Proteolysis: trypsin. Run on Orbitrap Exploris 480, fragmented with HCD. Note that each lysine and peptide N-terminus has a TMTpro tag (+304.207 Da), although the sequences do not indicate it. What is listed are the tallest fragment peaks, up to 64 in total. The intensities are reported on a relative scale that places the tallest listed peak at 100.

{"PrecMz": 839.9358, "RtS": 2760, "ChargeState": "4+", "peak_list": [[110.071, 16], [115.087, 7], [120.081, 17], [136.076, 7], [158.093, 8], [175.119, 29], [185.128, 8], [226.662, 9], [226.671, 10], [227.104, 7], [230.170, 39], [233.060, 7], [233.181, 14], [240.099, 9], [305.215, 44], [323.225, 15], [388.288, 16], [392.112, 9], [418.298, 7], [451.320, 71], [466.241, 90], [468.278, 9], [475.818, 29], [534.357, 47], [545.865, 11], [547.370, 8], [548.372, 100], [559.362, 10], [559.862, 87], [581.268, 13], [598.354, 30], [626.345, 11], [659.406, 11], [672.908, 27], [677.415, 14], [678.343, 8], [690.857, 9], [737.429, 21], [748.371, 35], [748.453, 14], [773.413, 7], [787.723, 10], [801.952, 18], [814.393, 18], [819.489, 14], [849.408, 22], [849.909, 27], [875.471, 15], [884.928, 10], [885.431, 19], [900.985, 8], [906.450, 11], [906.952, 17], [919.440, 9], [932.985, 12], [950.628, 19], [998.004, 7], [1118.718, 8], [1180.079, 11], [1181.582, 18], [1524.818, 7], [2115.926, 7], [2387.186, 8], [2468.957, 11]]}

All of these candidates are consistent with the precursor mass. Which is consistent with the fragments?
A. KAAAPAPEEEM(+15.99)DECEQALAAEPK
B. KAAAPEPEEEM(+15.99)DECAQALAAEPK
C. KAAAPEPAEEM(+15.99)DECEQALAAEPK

A; KAAAPAPEEEM(+15.99)DECEQALAAEPK. Matched b and y ion counts: 14 for A, 7 for B and 12 for C.

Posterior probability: 99%
Ion assignments:
305.22	whole tag
392.11	EM(+15.99)D internal
451.32	y1
475.82	b4++
548.37	y2
559.86	b6++
659.41	y3-H2O
672.91	b8++
677.42	y3
737.43	b9++
748.45	y4
801.95	b10++
819.49	y5
875.47	b11++
932.99	b12++
950.63	b4
1118.72	b6